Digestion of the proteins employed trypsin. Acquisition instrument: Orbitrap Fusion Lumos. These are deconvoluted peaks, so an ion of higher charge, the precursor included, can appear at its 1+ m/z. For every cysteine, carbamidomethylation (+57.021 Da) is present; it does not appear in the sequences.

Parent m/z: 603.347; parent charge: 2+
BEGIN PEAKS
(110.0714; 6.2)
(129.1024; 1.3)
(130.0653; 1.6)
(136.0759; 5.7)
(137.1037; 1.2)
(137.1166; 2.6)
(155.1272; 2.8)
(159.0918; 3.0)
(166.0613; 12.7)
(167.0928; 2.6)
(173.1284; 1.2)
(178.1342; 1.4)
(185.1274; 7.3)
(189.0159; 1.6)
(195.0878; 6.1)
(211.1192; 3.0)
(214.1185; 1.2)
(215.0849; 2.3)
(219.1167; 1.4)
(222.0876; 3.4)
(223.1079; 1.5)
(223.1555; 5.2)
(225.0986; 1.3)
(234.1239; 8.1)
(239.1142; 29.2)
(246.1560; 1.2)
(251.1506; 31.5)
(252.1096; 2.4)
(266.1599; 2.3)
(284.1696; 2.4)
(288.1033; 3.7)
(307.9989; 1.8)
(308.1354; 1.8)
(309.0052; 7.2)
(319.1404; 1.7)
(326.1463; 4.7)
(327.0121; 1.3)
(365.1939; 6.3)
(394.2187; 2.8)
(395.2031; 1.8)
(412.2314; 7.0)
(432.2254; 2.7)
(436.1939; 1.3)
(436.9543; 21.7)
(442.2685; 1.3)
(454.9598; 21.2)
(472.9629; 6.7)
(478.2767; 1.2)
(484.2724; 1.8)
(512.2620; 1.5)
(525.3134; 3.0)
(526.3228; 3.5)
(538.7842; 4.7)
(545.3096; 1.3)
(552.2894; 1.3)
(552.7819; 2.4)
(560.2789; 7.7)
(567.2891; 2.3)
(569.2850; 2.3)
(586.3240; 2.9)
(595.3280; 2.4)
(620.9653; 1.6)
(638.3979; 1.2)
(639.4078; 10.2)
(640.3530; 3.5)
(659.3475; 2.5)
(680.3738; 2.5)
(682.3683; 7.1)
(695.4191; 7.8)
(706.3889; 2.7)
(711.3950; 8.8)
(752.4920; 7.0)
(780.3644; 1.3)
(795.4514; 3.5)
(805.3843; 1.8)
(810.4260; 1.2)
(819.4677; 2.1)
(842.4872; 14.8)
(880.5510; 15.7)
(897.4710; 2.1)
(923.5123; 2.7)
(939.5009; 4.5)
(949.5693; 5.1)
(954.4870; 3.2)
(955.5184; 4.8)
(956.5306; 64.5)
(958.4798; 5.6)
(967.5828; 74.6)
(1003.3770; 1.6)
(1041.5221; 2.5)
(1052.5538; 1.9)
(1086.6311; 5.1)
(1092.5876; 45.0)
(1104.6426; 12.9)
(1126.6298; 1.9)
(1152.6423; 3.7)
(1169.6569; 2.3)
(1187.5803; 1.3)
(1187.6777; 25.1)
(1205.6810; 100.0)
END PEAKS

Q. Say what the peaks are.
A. y1 185.1274 | y4 526.3228 | y5 639.4078 | y6 752.4920 | y7 880.5510 | y8 967.5828 | y9 1104.6426 | b2 239.1142 | b3 326.1463 | b5 567.2891 | b6 680.3738 | y8-H2O 949.5693 | y9-H2O 1086.6311 | b3-H2O 308.1354 | b4-H2O 436.1939 | a2 211.1192 | internal SQLL 442.2685 | H immonium 110.0714

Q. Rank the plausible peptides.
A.
- THSQLLIIDR(+10.01) 99%

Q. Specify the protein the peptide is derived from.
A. Syntaxin-binding protein 3 (STXBP3, O00186), residues 231 to 240.